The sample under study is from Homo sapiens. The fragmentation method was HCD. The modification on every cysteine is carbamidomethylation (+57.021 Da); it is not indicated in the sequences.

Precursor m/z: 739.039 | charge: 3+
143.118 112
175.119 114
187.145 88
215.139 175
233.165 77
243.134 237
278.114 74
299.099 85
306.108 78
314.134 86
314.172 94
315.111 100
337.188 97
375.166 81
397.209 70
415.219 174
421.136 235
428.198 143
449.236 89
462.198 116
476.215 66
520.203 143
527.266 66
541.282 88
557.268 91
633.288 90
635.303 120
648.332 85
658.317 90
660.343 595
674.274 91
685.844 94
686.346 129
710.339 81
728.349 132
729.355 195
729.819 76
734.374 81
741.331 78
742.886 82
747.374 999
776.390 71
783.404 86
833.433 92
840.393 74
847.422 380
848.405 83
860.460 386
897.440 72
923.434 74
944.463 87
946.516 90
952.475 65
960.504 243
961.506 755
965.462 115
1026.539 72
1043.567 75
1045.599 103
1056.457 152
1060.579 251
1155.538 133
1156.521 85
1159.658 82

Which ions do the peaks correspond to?
175.12 [y1], 660.34 [y6], 747.37 [y7], 860.46 [y8], 961.51 [y9], 1060.58 [y10], 1159.66 [y11], 243.13 [b2], 314.17 [b3], 415.22 [b4], 728.35 [b7], 1056.46 [b10], 1155.54 [b11], 397.21 [b4-H2O], 710.34 [b7-H2O], 215.14 [a2], 314.13 [int. TPD], 428.20 [int. PACV], 527.27 [int. PACVV]

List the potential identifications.
#1 LEATPDTPACVVTLSGNQSVR - firm

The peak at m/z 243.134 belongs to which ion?
The ion at m/z 243.134 is b2, corresponding to the first 2 residues (LE), charge 1+.

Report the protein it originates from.
ATP-dependent 6-phosphofructokinase, liver type (PFKL, P17858), residues 325 to 345.

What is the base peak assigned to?
The m/z 747.374 peak is y7, meaning the last 7 residues (SGNQSVR), charge 1+.